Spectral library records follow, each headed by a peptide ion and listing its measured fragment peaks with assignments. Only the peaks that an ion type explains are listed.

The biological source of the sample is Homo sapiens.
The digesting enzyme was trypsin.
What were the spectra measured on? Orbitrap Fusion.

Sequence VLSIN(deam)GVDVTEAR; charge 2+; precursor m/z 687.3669
961.46 / 100 (y9); 185.16 / 51 (a2); 282.18 / 32 (b3-H2O); 1161.58 / 24 (y11)
300.19 / 23 (b3); 690.34 / 19 (y6); 575.32 / 19 (y5); 846.43 / 19 (y8)
213.16 / 18 (b2); 1074.54 / 16 (y10); 175.12 / 12 (y1)
Estimated probability: 99%

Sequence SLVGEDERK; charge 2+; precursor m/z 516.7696
733.35 / 100 (y6); 173.13 / 90 (a2); 832.42 / 65 (y7); 201.12 / 59 (b2)
416.71 / 32 (y7²⁺); 432.26 / 25 (y3); 367.18 / 14 (y6²⁺); 547.29 / 11 (y4)
676.33 / 9 (y5); 129.10 / 6 (y1-H2O); 303.21 / 6 (y2); 715.34 / 6 (y6-H2O)
814.41 / 4 (y7-H2O); 300.19 / 3 (b3); 473.25 / 3 (y8²⁺); 157.10 / 3 (internal-VG)
815.40 / 3 (y7-NH3); 407.71 / 2 (y7-H2O²⁺); 338.67 / 2 (y5²⁺); 147.11 / 2 (y1)
329.66 / 2 (y5-H2O²⁺); 886.43 / 1 (b8)
Estimated probability: 99%